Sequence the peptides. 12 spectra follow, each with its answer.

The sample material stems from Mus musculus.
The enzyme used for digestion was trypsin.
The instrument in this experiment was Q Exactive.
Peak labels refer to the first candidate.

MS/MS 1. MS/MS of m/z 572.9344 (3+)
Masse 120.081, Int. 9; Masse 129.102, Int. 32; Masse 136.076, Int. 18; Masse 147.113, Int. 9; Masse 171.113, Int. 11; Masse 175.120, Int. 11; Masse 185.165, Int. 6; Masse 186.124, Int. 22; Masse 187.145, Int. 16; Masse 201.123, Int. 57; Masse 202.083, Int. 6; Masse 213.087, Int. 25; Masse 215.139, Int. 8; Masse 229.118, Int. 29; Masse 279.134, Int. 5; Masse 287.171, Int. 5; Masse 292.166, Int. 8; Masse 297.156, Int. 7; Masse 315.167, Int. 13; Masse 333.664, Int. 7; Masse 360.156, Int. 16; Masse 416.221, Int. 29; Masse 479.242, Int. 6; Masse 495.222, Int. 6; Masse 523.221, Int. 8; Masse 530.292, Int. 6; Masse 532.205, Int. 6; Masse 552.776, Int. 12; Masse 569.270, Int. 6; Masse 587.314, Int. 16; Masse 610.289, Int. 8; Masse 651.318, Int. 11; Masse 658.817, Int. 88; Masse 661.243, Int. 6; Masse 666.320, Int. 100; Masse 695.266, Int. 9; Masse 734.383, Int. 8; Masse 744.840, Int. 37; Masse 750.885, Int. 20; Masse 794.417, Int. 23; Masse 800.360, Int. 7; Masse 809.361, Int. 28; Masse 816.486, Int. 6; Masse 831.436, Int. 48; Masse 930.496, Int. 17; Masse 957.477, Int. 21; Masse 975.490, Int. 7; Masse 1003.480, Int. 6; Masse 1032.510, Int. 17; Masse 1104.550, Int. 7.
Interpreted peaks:
- y1 +R, 175.120
- y5, 569.270
- y6 +P, 666.320
- y6^2, 333.664
- y7 +K, 794.417
- y8 +Y, 957.477
- y8^2, 479.242
- y9 +F, 1104.550
- y9^2, 552.776
- y10^2 +D, 610.289
- y11^2 +P, 658.817
- y13^2 +GD, 744.840
- y14^2 +E, 809.361
- b2 +VE, 229.118
- y4-NH3, 495.222
- y14-H2O^2, 800.360
- a2, 201.123
- internal-DP, 213.087
- internal-YK, 292.166
- internal-PDF, 360.156
- internal-PDFY, 523.221
- F immonium, 120.081
- Y immonium, 136.076
Call: VEGDPDFYKPGSSYR - 99%
Error: +1.3 ppm | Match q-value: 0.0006

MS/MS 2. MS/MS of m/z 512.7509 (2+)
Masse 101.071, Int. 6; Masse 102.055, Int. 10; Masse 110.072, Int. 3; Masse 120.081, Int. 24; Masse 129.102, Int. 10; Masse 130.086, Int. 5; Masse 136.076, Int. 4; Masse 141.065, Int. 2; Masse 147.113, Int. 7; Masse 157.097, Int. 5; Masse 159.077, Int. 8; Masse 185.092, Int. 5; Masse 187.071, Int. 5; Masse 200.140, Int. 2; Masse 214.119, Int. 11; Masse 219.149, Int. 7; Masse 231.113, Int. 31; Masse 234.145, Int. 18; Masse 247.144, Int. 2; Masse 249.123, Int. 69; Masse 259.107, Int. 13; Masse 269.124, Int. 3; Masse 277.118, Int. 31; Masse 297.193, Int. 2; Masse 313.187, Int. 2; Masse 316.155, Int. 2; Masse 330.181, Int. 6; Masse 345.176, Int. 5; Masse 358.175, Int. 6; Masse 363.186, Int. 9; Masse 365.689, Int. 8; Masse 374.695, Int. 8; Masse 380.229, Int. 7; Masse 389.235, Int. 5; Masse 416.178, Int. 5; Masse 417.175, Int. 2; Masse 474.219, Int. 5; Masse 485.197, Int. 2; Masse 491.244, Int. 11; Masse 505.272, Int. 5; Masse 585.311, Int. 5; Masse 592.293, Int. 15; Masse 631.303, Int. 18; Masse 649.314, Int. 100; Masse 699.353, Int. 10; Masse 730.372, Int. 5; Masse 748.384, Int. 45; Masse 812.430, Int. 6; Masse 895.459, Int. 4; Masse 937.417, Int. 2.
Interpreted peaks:
- y1 +K, 147.113
- y2 +S, 234.145
- y3 +E, 363.186
- y4 +Q, 491.244
- y5 +T, 592.293
- y6 +G, 649.314
- y7 +V, 748.384
- y7^2, 374.695
- y8 +F, 895.459
- b2 +EF, 277.118
- y1-H2O, 129.102
- y1-NH3, 130.086
- y3-H2O, 345.176
- y4-NH3, 474.219
- y6-H2O, 631.303
- y6-H2O^2, 316.155
- y7-H2O, 730.372
- y7-H2O^2, 365.689
- b2-H2O, 259.107
- b3-H2O, 358.175
- a1, 102.055
- a2, 249.123
- internal-GT-H2O, 141.065
- internal-VG, 157.097
- internal-GT, 159.077
- internal-FV-CO, 219.149
- internal-FV, 247.144
- internal-GTQE, 416.178
- Q immonium, 101.071
- F immonium, 120.081
Call: EFVGTQESK - 99%
Error: -0.0 ppm | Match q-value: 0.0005 | Taxon: Mus musculus

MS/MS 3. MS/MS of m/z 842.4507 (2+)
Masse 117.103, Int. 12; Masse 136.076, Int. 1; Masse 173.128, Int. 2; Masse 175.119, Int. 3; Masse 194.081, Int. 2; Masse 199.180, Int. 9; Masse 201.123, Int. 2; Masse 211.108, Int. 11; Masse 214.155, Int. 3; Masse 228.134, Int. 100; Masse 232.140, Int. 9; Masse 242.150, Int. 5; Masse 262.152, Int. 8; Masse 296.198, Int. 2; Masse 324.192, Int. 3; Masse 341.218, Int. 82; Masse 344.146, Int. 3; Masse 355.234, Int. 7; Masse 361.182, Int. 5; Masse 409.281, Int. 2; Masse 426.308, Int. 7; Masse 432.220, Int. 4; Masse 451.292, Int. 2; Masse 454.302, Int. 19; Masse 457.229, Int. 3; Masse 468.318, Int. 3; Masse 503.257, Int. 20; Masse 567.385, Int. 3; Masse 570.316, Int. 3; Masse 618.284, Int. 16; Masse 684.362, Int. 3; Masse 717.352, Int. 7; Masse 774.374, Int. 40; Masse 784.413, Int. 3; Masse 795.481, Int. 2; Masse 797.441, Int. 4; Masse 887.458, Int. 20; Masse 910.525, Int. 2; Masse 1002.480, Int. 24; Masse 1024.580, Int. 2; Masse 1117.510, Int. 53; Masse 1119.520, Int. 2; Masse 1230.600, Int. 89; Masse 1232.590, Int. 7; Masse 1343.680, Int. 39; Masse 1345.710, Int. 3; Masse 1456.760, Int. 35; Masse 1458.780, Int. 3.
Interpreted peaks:
- y1 +R, 175.119
- y2 +G, 232.140
- y3 +E, 361.182
- y4 +A, 432.220
- y5 +A, 503.257
- y6 +D, 618.284
- y7 +V, 717.352
- y8 +G, 774.374
- y9 +L, 887.458
- y10 +D, 1002.480
- y11 +D, 1117.510
- y12 +L, 1230.600
- y13 +I, 1343.680
- y14 +L, 1456.760
- b2 +VQ, 228.134
- b3 +L, 341.218
- b4 +I, 454.302
- b5 +L, 567.385
- b7 +DD, 797.441
- b8 +L, 910.525
- b2-NH3, 211.108
- b3-NH3, 324.192
- a4, 426.308
- internal-QL-CO, 214.155
- internal-QL, 242.150
- internal-LDD, 344.146
- internal-QLI, 355.234
- internal-ILDD, 457.229
- internal-QLIL, 468.318
Call: VQLILDDLGVDAAEGR - 99%
Error: +1.7 ppm | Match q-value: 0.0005 | Taxon: Mus musculus

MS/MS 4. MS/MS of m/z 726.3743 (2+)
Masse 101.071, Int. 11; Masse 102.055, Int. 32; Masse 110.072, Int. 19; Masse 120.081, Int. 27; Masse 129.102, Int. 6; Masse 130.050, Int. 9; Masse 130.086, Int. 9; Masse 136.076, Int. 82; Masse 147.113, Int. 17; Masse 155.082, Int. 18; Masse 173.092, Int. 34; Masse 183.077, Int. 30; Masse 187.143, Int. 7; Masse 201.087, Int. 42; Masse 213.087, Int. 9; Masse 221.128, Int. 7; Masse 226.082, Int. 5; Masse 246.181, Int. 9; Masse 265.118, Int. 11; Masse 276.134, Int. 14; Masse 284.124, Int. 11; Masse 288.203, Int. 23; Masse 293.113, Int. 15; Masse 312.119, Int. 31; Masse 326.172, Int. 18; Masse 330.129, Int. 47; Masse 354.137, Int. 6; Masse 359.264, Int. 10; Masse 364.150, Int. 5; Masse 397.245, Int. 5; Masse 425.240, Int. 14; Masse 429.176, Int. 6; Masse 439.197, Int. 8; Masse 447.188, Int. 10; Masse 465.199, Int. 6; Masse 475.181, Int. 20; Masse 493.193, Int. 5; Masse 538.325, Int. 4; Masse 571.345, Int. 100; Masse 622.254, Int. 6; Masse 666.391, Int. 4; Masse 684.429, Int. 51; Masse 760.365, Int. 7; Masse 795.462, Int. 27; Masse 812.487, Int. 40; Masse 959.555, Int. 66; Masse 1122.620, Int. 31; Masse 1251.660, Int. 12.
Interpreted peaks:
- y1 +K, 147.113
- y2 +V, 246.181
- y3 +L, 359.264
- y5 +PD, 571.345
- y6 +L, 684.429
- y7 +Q, 812.487
- y8 +F, 959.555
- y9 +Y, 1122.620
- y10 +E, 1251.660
- b2 +EA, 201.087
- b3 +E, 330.129
- b4 +Y, 493.193
- y1-H2O, 129.102
- y1-NH3, 130.086
- y7-NH3, 795.462
- b2-H2O, 183.077
- b3-H2O, 312.119
- b4-H2O, 475.181
- b5-H2O, 622.254
- a1, 102.055
- a2, 173.092
- a4, 465.199
- internal-PD, 213.087
- internal-EY-CO, 265.118
- internal-FQ, 276.134
- internal-EY, 293.113
- internal-LPD, 326.172
- internal-AEY, 364.150
- internal-PDLV, 425.240
- internal-YFQ, 439.197
- Q immonium, 101.071
- F immonium, 120.081
- Y immonium, 136.076
Call: EAEYFQLPDLVK - 99%
Error: -0.2 ppm | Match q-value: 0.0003 | Taxon: Mus musculus

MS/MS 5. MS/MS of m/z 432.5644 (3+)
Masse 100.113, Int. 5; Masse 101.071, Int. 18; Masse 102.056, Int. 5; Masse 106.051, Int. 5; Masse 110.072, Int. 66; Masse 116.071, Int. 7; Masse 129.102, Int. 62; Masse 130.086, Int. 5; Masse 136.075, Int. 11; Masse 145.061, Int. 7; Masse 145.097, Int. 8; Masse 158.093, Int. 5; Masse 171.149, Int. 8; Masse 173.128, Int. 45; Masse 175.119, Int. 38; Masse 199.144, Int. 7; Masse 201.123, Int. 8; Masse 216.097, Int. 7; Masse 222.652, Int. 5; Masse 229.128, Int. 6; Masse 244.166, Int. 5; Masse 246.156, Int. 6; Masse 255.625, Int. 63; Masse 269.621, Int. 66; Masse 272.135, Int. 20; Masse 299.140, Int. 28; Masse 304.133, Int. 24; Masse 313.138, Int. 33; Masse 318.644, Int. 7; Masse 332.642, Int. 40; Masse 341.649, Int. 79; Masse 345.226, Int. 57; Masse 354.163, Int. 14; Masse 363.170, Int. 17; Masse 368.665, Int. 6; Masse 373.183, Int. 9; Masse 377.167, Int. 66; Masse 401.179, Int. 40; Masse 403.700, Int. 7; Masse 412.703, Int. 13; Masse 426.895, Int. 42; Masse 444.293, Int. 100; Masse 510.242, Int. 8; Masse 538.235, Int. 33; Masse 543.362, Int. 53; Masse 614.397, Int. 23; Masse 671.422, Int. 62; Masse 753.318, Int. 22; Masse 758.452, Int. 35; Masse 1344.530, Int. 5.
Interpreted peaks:
- y1 +R, 175.119
- y2 +A, 246.156
- y3 +V, 345.226
- y4 +V, 444.293
- y4^2, 222.652
- y5 +V, 543.362
- y6 +A, 614.397
- y7 +G, 671.422
- y8 +S, 758.452
- b2 +RD, 272.135
- b3 +E, 401.179
- b4 +H, 538.235
- b4^2, 269.621
- b5^2 +S, 313.138
- b6^2 +G, 341.649
- b7^2 +A, 377.167
- y1-NH3, 158.093
- y2-NH3, 229.128
- b5-H2O^2, 304.133
- b6-H2O^2, 332.642
- a3, 373.183
- a4, 510.242
- internal-SG, 145.061
- internal-VV-CO, 171.149
- internal-VV, 199.144
- internal-SGA, 216.097
- E immonium, 102.056
- H immonium, 110.072
Call: RDEHSGAVVVAR - 99%
Error: -2.2 ppm | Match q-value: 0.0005 | Taxon: Mus musculus

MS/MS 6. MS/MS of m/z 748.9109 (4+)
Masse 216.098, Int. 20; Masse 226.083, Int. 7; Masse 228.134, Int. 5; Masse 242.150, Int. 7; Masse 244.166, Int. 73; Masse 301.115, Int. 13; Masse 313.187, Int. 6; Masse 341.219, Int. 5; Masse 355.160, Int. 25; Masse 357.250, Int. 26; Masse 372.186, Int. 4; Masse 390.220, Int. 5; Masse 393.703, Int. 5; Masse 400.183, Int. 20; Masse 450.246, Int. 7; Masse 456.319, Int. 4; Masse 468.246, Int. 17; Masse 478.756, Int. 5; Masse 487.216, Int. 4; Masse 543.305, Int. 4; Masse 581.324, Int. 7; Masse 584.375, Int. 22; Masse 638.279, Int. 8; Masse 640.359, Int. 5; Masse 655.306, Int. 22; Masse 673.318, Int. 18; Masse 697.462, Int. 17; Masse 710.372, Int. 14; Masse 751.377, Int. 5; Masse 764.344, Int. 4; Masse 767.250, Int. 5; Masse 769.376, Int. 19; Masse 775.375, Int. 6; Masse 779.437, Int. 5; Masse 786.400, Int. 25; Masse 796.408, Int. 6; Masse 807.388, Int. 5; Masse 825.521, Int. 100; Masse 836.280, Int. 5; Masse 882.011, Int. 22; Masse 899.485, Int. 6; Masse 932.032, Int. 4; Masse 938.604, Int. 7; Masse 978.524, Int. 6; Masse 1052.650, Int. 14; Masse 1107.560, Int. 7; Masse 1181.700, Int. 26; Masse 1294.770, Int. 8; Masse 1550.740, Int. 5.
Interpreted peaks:
- y2 +PK, 244.166
- y3 +L, 357.250
- y4 +V, 456.319
- y5 +Q, 584.375
- y6 +I, 697.462
- y8 +GA, 825.521
- y9 +L, 938.604
- y10 +N, 1052.650
- y11 +E, 1181.700
- y12 +I, 1294.770
- y17^2, 932.032
- b3 +NEG, 301.115
- b4 +V, 400.183
- b5 +S, 487.216
- b7 +SV, 673.318
- b8 +L, 786.400
- b9 +L, 899.485
- b2-H2O, 226.083
- b7-H2O, 655.306
- b8-NH3, 769.376
- a2, 216.098
- a4, 372.186
- internal-NL, 228.134
- internal-QL, 242.150
- internal-AIQ, 313.187
- internal-IQV, 341.219
- internal-PEQ, 355.160
- internal-PEQL, 468.246
- internal-PEQLIE, 710.372
Call: NEGVSSVLLGSSTPEQLIENLGAIQVLPK - 99%
Error: +0.6 ppm | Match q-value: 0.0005 | Taxon: Mus musculus

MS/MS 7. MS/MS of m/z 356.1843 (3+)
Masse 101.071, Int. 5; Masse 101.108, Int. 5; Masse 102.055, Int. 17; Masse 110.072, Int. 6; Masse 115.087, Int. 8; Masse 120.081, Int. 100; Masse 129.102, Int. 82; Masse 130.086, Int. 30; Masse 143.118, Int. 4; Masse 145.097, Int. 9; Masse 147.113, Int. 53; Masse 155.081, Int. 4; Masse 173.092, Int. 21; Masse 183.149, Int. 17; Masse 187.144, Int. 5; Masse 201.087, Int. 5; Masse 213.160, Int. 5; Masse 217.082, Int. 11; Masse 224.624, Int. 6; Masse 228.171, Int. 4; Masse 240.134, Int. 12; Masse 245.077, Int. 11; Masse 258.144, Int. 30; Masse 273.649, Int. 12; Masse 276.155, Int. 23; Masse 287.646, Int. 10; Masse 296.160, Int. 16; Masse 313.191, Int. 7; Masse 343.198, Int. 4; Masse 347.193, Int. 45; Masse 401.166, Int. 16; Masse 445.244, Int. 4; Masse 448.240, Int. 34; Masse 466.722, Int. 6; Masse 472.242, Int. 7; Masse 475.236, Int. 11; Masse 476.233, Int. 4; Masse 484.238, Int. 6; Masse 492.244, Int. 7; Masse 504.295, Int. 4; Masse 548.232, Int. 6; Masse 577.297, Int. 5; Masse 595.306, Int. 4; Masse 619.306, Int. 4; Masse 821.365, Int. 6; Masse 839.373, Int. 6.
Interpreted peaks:
- y1 +K, 147.113
- y2 +E, 276.155
- y3 +A, 347.193
- y4 +T, 448.240
- y4^2, 224.624
- y5 +F, 595.306
- y7 +DE, 839.373
- y8^2 +K, 484.238
- b2 +VK, 228.171
- b3 +D, 343.198
- b4 +E, 472.242
- b5 +F, 619.306
- y1-H2O, 129.102
- y1-NH3, 130.086
- y2-H2O, 258.144
- y5-H2O, 577.297
- y7-H2O, 821.365
- y8-H2O^2, 475.236
- internal-TA-CO, 145.097
- internal-TA-H2O, 155.081
- internal-TA, 173.092
- internal-AE, 201.087
- internal-DE-CO, 217.082
- internal-DE, 245.077
- K immonium, 101.108
- E immonium, 102.055
- F immonium, 120.081
Call: VKDEFTAEK - 99%
Error: -3.0 ppm | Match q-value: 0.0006 | Taxon: Mus musculus

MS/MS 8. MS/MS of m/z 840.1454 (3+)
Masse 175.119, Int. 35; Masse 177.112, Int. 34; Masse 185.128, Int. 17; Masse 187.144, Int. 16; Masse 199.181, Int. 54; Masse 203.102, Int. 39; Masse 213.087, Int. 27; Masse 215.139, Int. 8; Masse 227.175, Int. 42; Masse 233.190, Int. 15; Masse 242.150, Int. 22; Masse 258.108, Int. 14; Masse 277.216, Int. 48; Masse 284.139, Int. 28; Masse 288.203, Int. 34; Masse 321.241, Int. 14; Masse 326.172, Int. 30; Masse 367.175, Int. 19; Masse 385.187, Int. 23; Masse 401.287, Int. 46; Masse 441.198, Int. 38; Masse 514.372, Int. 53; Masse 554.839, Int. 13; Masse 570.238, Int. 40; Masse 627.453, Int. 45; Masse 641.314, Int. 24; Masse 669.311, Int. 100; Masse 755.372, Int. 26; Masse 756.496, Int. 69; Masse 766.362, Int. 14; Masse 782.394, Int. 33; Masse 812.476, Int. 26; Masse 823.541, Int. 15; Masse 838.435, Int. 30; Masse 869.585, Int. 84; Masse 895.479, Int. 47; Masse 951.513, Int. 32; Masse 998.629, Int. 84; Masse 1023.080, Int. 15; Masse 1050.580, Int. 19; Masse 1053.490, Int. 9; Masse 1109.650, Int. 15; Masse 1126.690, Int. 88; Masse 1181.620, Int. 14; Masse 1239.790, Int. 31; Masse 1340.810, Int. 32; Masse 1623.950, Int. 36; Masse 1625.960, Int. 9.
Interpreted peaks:
- y1 +R, 175.119
- y2 +L, 288.203
- y3 +L, 401.287
- y4 +L, 514.372
- y5 +L, 627.453
- y6 +E, 756.496
- y7 +L, 869.585
- y8 +E, 998.629
- y9 +Q, 1126.690
- y11 +TL, 1340.810
- y13 +PW, 1623.950
- y13^2, 812.476
- b2 +LL, 227.175
- b8, 895.479
- y9-NH3, 1109.650
- y9-H2O^2, 554.839
- a2, 199.181
- internal-TL-CO, 187.144
- internal-PD, 213.087
- internal-TL, 215.139
- internal-LQ, 242.150
- internal-QE, 258.108
- internal-PW, 284.139
- internal-LPD, 326.172
- internal-PWT-H2O, 367.175
- internal-PWT, 385.187
- internal-PDLD, 441.198
- internal-PDLDE, 570.238
- internal-PDLDEV, 669.311
- internal-PWTLQE, 755.372
Call: LLPDLDEVPWTLQELELLLLR - 99%
Error: +2.0 ppm | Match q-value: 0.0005 | Taxon: Mus musculus

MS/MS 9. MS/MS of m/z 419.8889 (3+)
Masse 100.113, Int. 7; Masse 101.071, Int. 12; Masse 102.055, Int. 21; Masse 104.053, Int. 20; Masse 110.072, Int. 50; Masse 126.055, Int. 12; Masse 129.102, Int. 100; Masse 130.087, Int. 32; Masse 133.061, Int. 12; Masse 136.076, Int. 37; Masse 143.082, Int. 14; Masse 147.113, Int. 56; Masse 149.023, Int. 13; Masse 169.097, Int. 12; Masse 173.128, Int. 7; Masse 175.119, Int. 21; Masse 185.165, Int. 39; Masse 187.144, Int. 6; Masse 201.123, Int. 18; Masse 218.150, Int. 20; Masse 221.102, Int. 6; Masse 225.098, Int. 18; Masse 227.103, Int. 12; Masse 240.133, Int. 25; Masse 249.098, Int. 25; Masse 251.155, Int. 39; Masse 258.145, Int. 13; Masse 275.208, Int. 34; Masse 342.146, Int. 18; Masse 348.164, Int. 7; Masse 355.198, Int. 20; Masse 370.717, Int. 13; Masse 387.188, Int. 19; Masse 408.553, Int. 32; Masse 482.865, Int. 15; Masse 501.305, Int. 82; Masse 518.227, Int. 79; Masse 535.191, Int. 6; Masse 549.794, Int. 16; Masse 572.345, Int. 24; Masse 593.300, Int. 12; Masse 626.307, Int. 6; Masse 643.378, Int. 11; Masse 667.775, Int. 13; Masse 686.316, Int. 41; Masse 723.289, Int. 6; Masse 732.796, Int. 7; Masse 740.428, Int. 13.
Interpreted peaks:
- y1 +K, 147.113
- y2 +K, 275.208
- y4 +PE, 501.305
- y4^2, 251.155
- y5 +A, 572.345
- y6 +A, 643.378
- y7 +P, 740.428
- y7^2, 370.717
- b2 +KE, 258.145
- b3 +E, 387.188
- b4 +M, 518.227
- b6 +PA, 686.316
- y1-H2O, 129.102
- y1-NH3, 130.087
- b2-H2O, 240.133
- internal-AA, 143.082
- internal-PA, 169.097
- internal-PE, 227.103
- internal-PEK, 355.198
- E immonium, 102.055
- M immonium, 104.053
Call: KEEMPAAPEKK - 99%
Error: +1.1 ppm | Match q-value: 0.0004 | Taxon: Mus musculus

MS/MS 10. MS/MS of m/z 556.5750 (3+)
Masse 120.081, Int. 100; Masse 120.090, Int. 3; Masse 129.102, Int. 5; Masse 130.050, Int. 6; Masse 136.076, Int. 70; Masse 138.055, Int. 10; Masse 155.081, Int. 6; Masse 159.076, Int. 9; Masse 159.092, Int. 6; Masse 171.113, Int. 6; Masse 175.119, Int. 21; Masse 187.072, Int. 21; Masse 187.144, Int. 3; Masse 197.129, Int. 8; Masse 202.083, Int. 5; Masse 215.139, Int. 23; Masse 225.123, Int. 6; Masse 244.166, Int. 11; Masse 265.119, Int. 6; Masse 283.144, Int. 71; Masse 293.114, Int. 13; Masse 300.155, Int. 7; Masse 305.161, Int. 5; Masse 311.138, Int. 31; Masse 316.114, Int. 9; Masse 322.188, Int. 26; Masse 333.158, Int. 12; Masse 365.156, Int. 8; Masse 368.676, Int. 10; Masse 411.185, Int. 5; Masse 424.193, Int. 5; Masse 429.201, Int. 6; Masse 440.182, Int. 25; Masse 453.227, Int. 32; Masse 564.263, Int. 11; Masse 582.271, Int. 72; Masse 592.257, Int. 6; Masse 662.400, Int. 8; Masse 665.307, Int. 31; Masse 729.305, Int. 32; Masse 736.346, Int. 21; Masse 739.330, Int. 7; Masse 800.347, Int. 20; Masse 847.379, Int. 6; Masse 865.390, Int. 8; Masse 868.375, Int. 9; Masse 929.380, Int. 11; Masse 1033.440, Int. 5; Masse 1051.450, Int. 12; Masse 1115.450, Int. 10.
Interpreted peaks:
- y1 +R, 175.119
- y2 +F, 322.188
- y3 +M, 453.227
- y4 +E, 582.271
- y5 +M(+15.99), 729.305
- y5^2, 365.156
- y6 +A, 800.347
- y7 +E, 929.380
- y9 +GE, 1115.450
- b2 +FY, 311.138
- b3 +E, 440.182
- b6 +LGE, 739.330
- b7 +E, 868.375
- y2-NH3, 305.161
- y4-H2O, 564.263
- y5-CH4SO, 665.307
- y5-CH4SO^2, 333.158
- y6-CH4SO, 736.346
- y7-CH4SO, 865.390
- y9-CH4SO, 1051.450
- a2, 283.144
- internal-GE-CO, 159.076
- internal-LG, 171.113
- internal-GE, 187.072
- internal-YE-CO, 265.119
- internal-YE, 293.114
- internal-ELG, 300.155
- internal-GEE, 316.114
- internal-ELGE, 429.201
- F immonium, 120.081
- Y immonium, 136.076
Call: FYELGEEAM(+15.99)EMFR - 99%
Error: +1.5 ppm | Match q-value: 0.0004 | Taxon: Mus musculus

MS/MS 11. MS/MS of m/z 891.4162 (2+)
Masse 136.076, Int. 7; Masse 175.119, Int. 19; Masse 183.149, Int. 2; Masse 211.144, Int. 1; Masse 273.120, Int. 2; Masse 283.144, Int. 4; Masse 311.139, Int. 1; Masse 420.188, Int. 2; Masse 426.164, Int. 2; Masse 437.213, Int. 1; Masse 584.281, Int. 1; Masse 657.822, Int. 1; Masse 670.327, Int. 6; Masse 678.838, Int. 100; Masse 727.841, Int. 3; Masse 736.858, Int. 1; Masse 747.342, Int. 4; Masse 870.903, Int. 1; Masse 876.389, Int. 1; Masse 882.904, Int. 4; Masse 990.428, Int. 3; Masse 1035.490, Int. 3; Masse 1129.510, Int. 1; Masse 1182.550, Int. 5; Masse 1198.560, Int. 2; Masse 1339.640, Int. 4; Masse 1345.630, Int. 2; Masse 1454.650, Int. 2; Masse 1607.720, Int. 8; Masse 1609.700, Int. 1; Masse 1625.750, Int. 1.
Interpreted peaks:
- y1 +R, 175.119
- y3 +FD, 437.213
- y4 +F, 584.281
- y5 +Y, 747.342
- y6 +E, 876.389
- y7 +N, 990.428
- y10^2 +PLR, 678.838
- b2 +YF, 311.139
- b3 +D, 426.164
- b8, 1035.490
- b9 +Y, 1198.560
- b10 +F, 1345.630
- b12 +FD, 1607.720
- y2-NH3, 273.120
- y3-NH3, 420.188
- y8-NH3, 1129.510
- y10-NH3, 1339.640
- y10-NH3^2, 670.327
- y11-NH3, 1454.650
- y11-NH3^2, 727.841
- a2, 283.144
- p-NH3^2, 882.904
- internal-PL-CO, 183.149
- internal-PL, 211.144
- Y immonium, 136.076
Call: YFDPLRNEYFFDR - 99%
Error: -1.7 ppm | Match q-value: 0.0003

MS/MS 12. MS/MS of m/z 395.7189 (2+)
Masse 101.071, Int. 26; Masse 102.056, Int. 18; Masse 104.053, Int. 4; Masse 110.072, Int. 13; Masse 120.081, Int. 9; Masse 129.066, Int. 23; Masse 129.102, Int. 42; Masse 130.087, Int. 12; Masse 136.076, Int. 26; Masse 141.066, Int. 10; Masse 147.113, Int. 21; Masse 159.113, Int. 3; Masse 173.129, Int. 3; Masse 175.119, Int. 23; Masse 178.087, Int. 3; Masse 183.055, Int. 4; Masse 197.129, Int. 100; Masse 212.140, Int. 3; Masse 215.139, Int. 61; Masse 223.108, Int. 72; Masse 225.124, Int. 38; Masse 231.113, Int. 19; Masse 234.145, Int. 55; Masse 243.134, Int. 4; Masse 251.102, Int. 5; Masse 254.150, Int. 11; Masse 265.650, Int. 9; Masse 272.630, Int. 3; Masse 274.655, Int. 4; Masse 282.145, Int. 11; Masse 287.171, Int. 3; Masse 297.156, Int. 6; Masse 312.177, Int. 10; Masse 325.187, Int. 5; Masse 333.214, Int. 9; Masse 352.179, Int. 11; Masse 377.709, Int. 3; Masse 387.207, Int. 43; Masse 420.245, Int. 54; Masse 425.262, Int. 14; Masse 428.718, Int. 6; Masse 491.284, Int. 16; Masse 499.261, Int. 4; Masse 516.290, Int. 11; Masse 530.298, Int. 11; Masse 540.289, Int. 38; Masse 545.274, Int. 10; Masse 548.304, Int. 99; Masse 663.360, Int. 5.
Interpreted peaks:
- y1 +K, 147.113
- y2 +S, 234.145
- y3 +V, 333.214
- y4 +S, 420.245
- y5 +A, 491.284
- y6 +G, 548.304
- y6^2, 274.655
- b2 +EL, 243.134
- y1-H2O, 129.102
- y1-NH3, 130.087
- y6-H2O, 530.298
- y6-H2O^2, 265.650
- b2-H2O, 225.124
- b3-H2O, 282.145
- a1, 102.056
- a2, 215.139
- p-NH3^2, 387.207
- internal-GA-CO, 101.071
- internal-GA, 129.066
Call: ELGASVSK - 99%
Error: +0.0 ppm | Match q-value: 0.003 | Taxon: Mus musculus